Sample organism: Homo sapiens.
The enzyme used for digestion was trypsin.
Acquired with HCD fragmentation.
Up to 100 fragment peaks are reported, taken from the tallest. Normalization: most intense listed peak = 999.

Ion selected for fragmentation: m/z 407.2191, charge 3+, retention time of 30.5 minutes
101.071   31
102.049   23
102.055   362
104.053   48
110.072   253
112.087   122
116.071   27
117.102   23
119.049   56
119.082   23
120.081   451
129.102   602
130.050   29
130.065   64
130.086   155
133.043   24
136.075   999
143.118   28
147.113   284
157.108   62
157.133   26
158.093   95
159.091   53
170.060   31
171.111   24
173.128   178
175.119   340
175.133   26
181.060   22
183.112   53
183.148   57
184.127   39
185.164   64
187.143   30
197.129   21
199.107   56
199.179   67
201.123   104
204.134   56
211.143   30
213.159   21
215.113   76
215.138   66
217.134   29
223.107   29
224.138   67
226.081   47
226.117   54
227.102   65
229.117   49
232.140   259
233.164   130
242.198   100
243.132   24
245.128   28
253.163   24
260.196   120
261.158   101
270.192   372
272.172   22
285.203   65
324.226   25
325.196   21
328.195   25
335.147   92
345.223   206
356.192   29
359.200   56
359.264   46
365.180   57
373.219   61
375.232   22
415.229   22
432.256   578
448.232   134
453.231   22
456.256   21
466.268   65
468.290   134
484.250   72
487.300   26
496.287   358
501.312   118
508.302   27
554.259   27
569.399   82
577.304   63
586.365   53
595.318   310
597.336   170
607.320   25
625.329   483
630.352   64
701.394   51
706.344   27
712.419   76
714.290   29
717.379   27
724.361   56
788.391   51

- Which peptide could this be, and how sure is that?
  RIPEEYSLGR, 99%

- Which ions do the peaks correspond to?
  136.075 imm(Y), 432.256 y4, 625.329 b5, 270.192 b2, 102.055 imm(E), 496.287 b4, 175.119 y1, 595.318 y5, 232.140 y2, 345.223 y3, 173.128 internal SL-CO, 597.336 a5, 468.290 a4, 112.087 imm(R-NH3), 201.123 internal SL, 242.198 a2, 158.093 y1-NH3, 215.113 y2-NH3, 227.102 internal PE, 577.304 y5-H2O, 157.108 y1-H2O, 183.148 internal IP-CO, 724.361 y6, 199.107 internal PE-CO, 183.112 internal SL-H2O, 788.391 b6, 184.127 b3^2+, 211.143 internal IP, 143.118 internal LG-CO, 706.344 y6-H2O, 328.195 y3-NH3, 607.320 b5-H2O, 253.163 b2-NH3, 171.111 internal LG, 415.229 y4-NH3

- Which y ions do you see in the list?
  y1, y2, y3, y4, y5 and y6.

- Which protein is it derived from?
  Maestro heat-like repeat-containing protein family member 7 (MROH7, Q68CQ1), residues 997 to 1006.